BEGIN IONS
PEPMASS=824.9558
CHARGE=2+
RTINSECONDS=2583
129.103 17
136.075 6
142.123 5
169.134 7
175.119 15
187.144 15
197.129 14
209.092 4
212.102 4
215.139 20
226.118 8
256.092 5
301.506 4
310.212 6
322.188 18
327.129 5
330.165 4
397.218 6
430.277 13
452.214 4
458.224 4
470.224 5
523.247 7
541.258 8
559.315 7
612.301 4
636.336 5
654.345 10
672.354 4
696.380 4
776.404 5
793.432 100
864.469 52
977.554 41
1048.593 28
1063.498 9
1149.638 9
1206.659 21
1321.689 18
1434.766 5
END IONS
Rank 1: LTLDGTALAPHEAAIR
Est. probability: 99%
Mods: none | Chemical formula: C72H121N21O23 | Share of listed intensity explained: 74% | Bond coverage: 12 of 15 | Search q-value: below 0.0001 | Observed mass: 1647.897 Da | Residues the ladder does not order: L1-T2, A13-I15
Peak identities: 175.119 y1, 187.144 a2, 197.129 b2-H2O, 215.139 b2, 310.212 b3-H2O, 330.165 internal TLD, 430.277 y4, 559.315 y5, 654.345 b7-H2O, 672.354 b7, 696.380 y6, 776.404 y7-NH3, 793.432 y7, 864.469 y8, 977.554 y9, 1048.593 y10, 1149.638 y11, 1206.659 y12, 1321.689 y13, 1434.766 y14

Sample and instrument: The sample under study is from Streptomyces peucetius subsp. caesius. The proteins had been digested by trypsin. The measurements used Q Exactive HF as the mass spectrometer and HCD for fragmentation.